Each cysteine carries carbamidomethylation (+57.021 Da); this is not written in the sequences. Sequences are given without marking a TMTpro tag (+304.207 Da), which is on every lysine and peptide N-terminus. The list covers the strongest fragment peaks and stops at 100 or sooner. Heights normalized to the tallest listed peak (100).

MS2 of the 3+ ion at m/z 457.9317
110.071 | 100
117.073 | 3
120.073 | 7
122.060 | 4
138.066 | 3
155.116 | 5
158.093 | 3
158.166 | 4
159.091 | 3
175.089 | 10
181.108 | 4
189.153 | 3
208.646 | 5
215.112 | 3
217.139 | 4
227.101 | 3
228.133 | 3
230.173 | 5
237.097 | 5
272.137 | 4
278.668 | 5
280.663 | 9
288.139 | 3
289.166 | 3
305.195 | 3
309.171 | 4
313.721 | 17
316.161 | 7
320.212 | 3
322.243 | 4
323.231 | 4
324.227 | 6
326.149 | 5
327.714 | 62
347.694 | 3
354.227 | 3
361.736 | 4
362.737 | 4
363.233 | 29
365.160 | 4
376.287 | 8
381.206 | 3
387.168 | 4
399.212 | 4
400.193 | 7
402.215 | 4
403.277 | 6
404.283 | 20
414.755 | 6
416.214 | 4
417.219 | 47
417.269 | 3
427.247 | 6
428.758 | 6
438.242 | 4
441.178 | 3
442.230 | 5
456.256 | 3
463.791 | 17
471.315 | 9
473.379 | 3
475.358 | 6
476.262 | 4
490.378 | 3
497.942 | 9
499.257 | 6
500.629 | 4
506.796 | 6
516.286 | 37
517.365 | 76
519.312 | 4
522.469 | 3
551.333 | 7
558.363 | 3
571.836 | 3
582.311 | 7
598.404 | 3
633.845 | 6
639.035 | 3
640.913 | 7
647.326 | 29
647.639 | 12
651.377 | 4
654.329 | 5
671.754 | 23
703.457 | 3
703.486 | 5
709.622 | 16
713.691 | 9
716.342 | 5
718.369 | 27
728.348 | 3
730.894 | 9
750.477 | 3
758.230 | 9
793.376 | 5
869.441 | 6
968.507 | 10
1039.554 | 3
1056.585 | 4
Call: VLHAMVGAGGR, 99%
Modifications: only the fixed ones; Formula: C53[13C]7H103N17[15N]2O15S; Monoisotopic mass: 1370.7777 Da; Mass error: -3.2 ppm; Share of listed intensity explained: 54%; Backbone bonds with an ion: 8 of 10; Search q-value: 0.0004; Protein: Kelch-like protein 26 (KLHL26, Q53HC5); Neutral mass: 1370.773 Da
Ion assignments:
110.071: imm H
517.365: b2
327.714: b3²⁺
417.219: y5
516.286: y6
647.326: y7
363.233: b4²⁺
718.369: y8
404.283: b1
968.507: y10
376.287: a1
400.193: y5-NH3
499.257: y6-NH3
428.758: b5²⁺
506.796: b7²⁺
272.137: y3-NH3
354.227: b4-H2O²⁺
215.112: y2-NH3
228.133: internal VGA
158.093: y1-NH3
288.139: internal MVG
289.166: y3

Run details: The origin of the sample is Homo sapiens. Experimental condition: run type: fraction series; material: spinal cord tissue; extract: high-pH reversed-phase peptide fraction; fraction: 23. Protease used: trypsin. Fragmentation was carried out by HCD, with Orbitrap Astral as the instrument.